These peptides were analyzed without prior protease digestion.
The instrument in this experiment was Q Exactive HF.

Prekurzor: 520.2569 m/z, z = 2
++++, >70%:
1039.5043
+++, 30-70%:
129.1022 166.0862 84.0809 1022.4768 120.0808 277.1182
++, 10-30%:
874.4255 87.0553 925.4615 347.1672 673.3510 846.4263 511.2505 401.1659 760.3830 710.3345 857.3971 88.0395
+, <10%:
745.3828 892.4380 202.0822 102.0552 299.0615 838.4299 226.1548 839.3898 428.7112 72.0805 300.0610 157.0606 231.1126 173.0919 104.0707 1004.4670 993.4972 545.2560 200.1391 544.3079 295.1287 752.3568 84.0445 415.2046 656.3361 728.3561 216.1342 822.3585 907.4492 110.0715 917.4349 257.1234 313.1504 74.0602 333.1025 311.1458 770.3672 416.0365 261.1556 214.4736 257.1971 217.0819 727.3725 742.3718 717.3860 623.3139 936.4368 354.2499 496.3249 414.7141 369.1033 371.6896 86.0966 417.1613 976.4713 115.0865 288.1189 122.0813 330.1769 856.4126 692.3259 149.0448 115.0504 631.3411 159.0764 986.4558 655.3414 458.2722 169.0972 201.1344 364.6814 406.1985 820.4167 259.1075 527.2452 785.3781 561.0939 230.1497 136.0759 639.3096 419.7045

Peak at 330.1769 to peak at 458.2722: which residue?
The difference is 128.0953, which corresponds to lysine (K), residue mass 128.0950.

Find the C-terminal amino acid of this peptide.
F = phenylalanine.

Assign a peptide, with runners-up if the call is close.
NSKKSEAEF
Reliability: very high
Alternatives: none in contention

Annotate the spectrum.
imm E-H2O at 84.0445, imm K-NH3 at 84.0809, a1 at 87.0553, imm E at 102.0552, imm F at 120.0808, y1 at 166.0862, b2 at 202.0822, y2-H2O at 277.1182, SEA internal at 288.1189, y2 at 295.1287, b3-NH3 at 313.1504, b3 at 330.1769, b7-NH3 2+ at 364.6814, SEAE internal at 417.1613, b8-H2O 2+ at 428.7112, b4 at 458.2722, prec-H2O 2+ at 511.2505, b6-H2O at 656.3361, y6-H2O at 692.3259, y6 at 710.3345, a7 at 717.3860, b7-H2O at 727.3725, b7-NH3 at 728.3561, b7 at 745.3828, y7-H2O at 820.4167, y7 at 838.4299, a8 at 846.4263, b8-H2O at 856.4126, b8-NH3 at 857.3971, b8 at 874.4255, y8-H2O at 907.4492, y8 at 925.4615, prec at 1039.5043

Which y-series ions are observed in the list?
y1, y2, y6, y7 and y8.

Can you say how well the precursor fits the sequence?
Since the calculated m/z is 520.2564, the error works out to +1.0 ppm.